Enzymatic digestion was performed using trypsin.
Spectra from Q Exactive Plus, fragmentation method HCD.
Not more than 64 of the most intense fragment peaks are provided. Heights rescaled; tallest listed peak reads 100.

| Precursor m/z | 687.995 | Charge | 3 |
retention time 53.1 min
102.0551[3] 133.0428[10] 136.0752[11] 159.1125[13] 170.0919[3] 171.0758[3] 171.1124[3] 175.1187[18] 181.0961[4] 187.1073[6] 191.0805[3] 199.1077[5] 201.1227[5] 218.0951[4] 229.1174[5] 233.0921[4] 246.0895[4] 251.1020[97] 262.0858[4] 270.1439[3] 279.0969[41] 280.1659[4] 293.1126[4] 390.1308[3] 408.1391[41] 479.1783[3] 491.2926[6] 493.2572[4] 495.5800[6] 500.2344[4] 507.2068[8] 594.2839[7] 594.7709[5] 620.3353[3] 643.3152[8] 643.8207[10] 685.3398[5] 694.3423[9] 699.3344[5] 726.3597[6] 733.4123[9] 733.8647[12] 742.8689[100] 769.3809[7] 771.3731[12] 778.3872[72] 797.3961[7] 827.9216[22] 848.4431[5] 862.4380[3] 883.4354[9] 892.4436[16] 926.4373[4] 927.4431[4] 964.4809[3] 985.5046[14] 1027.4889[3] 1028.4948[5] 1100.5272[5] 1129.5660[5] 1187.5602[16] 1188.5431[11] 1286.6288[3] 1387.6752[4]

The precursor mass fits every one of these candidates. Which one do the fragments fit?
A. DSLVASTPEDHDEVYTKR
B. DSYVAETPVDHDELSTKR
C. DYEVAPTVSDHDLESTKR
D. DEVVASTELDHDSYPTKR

Candidate C: DYEVAPTVSDHDLESTKR.

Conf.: 99%
Fragment assignments:
102.06,Imm-E
136.08,Imm-Y
171.11,VA internal
175.12,y1
181.10,PT-H2O internal
199.11,PT internal
201.12,TV internal
229.12,EV internal
251.10,a2
270.14,APT internal
279.10,b2
293.11,YE internal
390.13,b3-H2O
408.14,b3
491.29,y4
493.26,y8++
500.23,PTVSD internal
507.21,b4
594.28,y10++
620.34,y5
643.82,y11++
685.34,y12-H2O++
694.34,y12++
733.41,y6
733.86,y13-H2O++
742.87,y13++
769.38,y14-H2O++
778.39,y14++
827.92,y15++
848.44,y7
883.44,y16-H2O++
892.44,y16++
985.50,y8
1100.53,y9
1187.56,y10
1286.63,y11
1387.68,y12
Probably co-isolated: SVC[+57.0215]TEAGM[+15.9949]YAIR (2+, m/z 687.31): b2 187.11, y6 726.36, y7 797.40, y8 926.44, y9 1027.49